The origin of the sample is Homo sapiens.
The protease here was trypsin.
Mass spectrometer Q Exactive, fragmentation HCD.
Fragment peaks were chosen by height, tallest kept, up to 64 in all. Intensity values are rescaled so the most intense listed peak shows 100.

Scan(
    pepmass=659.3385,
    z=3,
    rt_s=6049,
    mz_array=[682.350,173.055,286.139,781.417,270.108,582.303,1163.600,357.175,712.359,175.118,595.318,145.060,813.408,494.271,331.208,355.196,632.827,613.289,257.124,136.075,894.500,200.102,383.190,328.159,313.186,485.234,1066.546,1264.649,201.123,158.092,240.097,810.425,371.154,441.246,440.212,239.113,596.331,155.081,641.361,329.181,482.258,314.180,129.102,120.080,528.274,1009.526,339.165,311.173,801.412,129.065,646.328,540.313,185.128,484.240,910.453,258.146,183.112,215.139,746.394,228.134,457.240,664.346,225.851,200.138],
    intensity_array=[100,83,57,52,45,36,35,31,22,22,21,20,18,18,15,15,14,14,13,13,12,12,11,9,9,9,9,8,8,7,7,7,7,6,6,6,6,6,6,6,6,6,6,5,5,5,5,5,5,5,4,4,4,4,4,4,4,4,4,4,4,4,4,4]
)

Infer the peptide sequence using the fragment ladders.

The precursor has m/z 659.3385 and charge 3+, which gives a neutral mass of 1974.994 Da.

y fragments, read from the C-terminus, starting with one water and one proton (19.018):
y1 175.118: +156.100 = R
y 331.208: +156.090 = a gap that may be R, or G + V (this step gives no order)
y 494.271: +163.063 = Y
y 595.318: +101.047 = T
y 682.350: +87.032 = S
y 781.417: +99.067 = V
y 894.500: +113.083 = L/I
y 1009.526: +115.026 = D
y 1066.546: +57.020 = G
y 1163.600: +97.054 = P
y 1264.649: +101.049 = T
Final y -> MH+: 711.35 = a gap, not read here

Reading the b ions from the N-terminus, with a proton (1.007) as the start:
b 173.055: +172.048 = a gap that may be D + G (this step gives no order)
b 286.139: +113.084 = L/I
b 357.175: +71.036 = A
b 485.234: +128.059 = Q
b 613.289: +128.055 = Q
b 712.359: +99.070 = V
b 813.408: +101.049 = T
b 910.453: +97.045 = P

What the steps support is <gap 172.048>LAQQVTPGDLVSTY<gap 156.090>R; they leave the rest open. Mass does not tell L from I, so L stands for either.

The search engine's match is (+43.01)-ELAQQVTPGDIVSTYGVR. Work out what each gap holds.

172.048 Da is (+43.01)-E, whose residues add up to 172.048.
156.090 Da is GV, whose residues add up to 156.090.
Its calculated mass is 1975.001 Da, and the precursor gives 1974.994.

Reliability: strong
Ions assigned:
175.12 → y1
331.21 → y3
494.27 → y4
595.32 → y5
682.35 → y6
781.42 → y7
894.50 → y8
1009.53 → y9
1066.55 → y10
1163.60 → y11
582.30 → y11++
1264.65 → y12
632.83 → y12++
746.39 → y14++
810.43 → y15++
173.06 → b1
286.14 → b2
357.18 → b3
485.23 → b4
613.29 → b5
712.36 → b6
813.41 → b7
910.45 → b8
158.09 → y1-NH3
314.18 → y3-NH3
664.35 → y6-H2O
801.41 → y15-H2O++
339.17 → b3-H2O
145.06 → a1
258.15 → a2
329.18 → a3
457.24 → a4
155.08 → internal PG
183.11 → internal VT-H2O
185.13 → internal LA
200.10 → internal AQ
200.14 → internal QV-CO
201.12 → internal VT
228.13 → internal QV
257.12 → internal QQ
270.11 → internal PGD
313.19 → internal LAQ
328.16 → internal AQQ
355.20 → internal VTPG
371.15 → internal TPGD
383.19 → internal PGDI
441.25 → internal LAQQ
482.26 → internal PGDIV
136.08 → imm. Y